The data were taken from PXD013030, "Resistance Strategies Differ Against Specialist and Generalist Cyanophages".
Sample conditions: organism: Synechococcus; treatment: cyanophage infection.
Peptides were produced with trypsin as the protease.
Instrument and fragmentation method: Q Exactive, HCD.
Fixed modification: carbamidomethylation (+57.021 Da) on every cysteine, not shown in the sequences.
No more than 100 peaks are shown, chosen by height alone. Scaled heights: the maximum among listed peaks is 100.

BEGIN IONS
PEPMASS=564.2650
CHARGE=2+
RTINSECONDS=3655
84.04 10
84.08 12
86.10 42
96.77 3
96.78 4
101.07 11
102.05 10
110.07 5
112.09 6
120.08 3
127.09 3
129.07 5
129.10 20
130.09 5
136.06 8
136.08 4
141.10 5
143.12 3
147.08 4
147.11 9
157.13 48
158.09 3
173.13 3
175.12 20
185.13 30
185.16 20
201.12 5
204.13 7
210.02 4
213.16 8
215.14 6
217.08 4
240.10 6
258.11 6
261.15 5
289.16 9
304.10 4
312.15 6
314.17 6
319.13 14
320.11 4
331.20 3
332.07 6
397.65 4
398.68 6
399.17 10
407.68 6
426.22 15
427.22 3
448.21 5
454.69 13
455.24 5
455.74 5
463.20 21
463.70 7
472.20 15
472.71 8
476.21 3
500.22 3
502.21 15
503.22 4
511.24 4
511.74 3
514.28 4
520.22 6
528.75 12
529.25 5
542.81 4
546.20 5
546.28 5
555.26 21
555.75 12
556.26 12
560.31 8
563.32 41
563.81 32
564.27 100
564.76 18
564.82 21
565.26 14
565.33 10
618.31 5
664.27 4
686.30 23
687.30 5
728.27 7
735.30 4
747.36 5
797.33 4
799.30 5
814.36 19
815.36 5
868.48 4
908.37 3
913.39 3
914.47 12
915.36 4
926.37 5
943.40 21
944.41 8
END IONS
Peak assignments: y1 +R at 175.12, y2 +N at 289.16, y3 +H at 426.22, y4 +E at 555.26, y5 +M at 686.30, y6 +Q at 814.36, y6++ at 407.68, y7 +E at 943.40, y7++ at 472.20, y8++ +L at 528.75, b2 +AL at 185.13, b3 +E at 314.17, y1-NH3 at 158.09, y6-NH3 at 797.33, y6-H2O++ at 398.68, y6-NH3++ at 399.17, y7-NH3 at 926.37, y7-H2O++ at 463.20, a2 at 157.13, precursor-NH3++ at 555.75, precursor++ at 564.27, EQ-H2O internal at 240.10, EQ internal at 258.11, imm(E-H2O) at 84.04, imm(L/I) at 86.10, imm(Q) at 101.07, imm(E) at 102.05, imm(H) at 110.07, imm(R-NH3) at 112.09, y3 isotope at 427.22, y7-H2O++ isotope at 463.70, y7++ isotope at 472.71, y8++ isotope at 529.25, precursor-NH3++ isotope at 556.26, y5 isotope at 687.30, y6 isotope at 815.36, y7 isotope at 944.41
Call: ALEQMEHNR - very strong, 99%
Modifications: none; Calculated mass: 1126.5189 Da; Matched intensity: 54%; Bond coverage: 8 of 8; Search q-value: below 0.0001; Measured neutral mass: 1126.515 Da; Stretches of unproven order: none